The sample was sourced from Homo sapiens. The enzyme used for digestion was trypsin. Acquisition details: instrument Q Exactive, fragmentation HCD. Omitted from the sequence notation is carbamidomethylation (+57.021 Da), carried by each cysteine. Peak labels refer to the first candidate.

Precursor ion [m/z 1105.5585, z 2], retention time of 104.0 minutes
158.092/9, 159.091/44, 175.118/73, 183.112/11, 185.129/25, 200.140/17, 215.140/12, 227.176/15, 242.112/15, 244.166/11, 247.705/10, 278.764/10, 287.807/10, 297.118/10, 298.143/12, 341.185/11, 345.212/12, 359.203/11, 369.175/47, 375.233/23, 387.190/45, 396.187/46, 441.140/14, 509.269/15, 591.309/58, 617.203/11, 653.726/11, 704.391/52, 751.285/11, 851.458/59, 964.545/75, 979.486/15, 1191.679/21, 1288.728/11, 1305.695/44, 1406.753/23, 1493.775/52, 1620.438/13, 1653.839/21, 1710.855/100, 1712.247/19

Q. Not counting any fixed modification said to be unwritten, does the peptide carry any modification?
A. None.

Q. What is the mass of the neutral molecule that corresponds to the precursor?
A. By the relation M = (m/z − 1.00728) × 2, M is 2209.102 Da.

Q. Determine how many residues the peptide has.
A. 20 residues.

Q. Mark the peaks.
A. y(1) = 175.118; y(3) = 375.233; y(5) = 591.309; y(6) = 704.391; y(7) = 851.458; y(8) = 964.545; y(10) = 1191.679; y(11) = 1305.695; y(12) = 1406.753; y(13) = 1493.775; y(14) = 1653.839; y(15) = 1710.855; b(2) = 185.129; b(4) = 387.190; y(1)-NH3 = 158.092; b(4)-H2O = 369.175; int. LT = 215.140; int. IL = 227.176

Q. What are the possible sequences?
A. IADSIGCSTNNILFLTDVTR, probability 99%

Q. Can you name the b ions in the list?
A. b2 and b4.